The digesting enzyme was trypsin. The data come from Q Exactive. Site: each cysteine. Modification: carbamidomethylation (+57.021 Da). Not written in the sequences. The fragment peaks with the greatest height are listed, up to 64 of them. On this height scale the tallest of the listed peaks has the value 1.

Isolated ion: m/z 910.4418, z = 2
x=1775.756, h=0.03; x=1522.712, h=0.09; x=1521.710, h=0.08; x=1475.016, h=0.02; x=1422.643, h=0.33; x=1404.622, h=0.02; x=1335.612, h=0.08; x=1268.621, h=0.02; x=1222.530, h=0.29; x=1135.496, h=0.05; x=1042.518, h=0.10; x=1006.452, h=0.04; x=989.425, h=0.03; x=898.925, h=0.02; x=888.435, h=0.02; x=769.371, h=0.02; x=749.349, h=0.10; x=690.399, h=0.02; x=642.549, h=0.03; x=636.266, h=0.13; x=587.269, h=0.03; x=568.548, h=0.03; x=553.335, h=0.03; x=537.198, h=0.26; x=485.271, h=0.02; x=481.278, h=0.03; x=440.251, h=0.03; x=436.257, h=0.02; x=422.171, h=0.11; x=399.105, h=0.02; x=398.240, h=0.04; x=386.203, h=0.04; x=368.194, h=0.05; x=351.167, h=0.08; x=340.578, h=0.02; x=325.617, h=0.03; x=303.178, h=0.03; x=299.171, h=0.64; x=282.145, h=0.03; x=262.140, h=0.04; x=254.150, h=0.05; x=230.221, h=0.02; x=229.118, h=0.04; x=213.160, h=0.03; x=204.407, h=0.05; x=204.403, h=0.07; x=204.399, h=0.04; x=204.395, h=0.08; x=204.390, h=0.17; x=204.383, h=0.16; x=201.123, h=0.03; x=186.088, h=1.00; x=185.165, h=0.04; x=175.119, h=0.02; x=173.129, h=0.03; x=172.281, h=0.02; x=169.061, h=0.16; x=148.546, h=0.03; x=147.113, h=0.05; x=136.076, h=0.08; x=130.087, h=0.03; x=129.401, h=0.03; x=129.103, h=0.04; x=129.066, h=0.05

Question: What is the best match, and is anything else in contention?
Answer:
- GQLVSLSEQELVDCDK [99%]

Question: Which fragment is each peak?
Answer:
129.10	y1-H2O
130.09	y1-NH3
147.11	y1
169.06	b2-NH3
173.13	int. SL-CO
185.17	int. LV-CO
186.09	b2
201.12	int. SL
213.16	int. LV
262.14	y2
282.15	b3-NH3
299.17	b3
398.24	b4
422.17	y3
485.27	b5
537.20	y4
636.27	y5
749.35	y6
989.43	y8-NH3
1006.45	y8
1135.50	y9
1222.53	y10
1335.61	y11
1404.62	y12-H2O
1422.64	y12
1521.71	y13
1522.71	y13 iso1

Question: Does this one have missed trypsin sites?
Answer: No missed sites.

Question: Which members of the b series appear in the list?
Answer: b2, b3, b4 and b5.

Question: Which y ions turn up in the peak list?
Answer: y1, y2, y3, y4, y5, y6, y8, y9, y10, y11, y12 and y13.

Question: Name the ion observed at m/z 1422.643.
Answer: m/z 1422.643 corresponds to y12, i.e. the last 12 residues (SLSEQELVDCDK), charge 1+.